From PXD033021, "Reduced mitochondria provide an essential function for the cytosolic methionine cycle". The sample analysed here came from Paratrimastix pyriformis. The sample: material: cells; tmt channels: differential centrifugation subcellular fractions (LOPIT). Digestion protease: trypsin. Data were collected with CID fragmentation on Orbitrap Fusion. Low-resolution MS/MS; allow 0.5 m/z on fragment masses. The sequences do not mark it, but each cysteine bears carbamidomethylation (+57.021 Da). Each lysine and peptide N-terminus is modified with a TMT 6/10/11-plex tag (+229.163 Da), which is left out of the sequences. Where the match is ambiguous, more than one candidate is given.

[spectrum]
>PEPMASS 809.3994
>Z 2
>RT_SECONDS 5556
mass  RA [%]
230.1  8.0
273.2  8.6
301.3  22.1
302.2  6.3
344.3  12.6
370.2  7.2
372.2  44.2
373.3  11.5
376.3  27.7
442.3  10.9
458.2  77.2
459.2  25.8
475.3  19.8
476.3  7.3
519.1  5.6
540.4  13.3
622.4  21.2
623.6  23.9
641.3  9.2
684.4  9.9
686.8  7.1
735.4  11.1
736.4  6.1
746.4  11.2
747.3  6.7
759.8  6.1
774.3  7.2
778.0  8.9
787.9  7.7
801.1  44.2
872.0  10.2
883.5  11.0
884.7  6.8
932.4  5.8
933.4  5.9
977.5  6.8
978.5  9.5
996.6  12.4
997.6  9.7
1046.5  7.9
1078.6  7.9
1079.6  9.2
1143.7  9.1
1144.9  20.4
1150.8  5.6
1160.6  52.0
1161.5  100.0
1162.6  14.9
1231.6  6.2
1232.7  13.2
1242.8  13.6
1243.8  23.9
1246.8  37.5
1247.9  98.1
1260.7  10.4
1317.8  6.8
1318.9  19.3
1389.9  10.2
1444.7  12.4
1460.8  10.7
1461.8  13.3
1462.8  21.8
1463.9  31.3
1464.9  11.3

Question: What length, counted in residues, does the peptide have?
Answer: It has 11 residues.

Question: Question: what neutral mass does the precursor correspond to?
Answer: M = (m/z − 1.00728) × 2 = 1616.784 Da.

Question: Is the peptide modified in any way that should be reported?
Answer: No.

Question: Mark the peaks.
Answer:
458.2 y4
519.1 b2 +EC
746.4 b4 +VQ
932.4 b5 +W
1160.6 b7 +LD
1231.6 b8 +A
273.2 y2-NH3
370.2 y3-NH3
459.2 y4 M+1
747.3 b4 M+1

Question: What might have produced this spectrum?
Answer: ECVQWLDAPDR [confident]

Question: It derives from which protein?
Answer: Rho-GAP domain-containing protein (PAPYR_6934, A0ABQ8UE87), residues 152 to 162.

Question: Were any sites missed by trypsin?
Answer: No site was missed.

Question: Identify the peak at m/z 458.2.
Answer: The peak at m/z 458.2 comes from y4, that is, the last 4 residues (APDR), charge 1+.

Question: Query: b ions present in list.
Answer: b2, b4, b5, b7 and b8.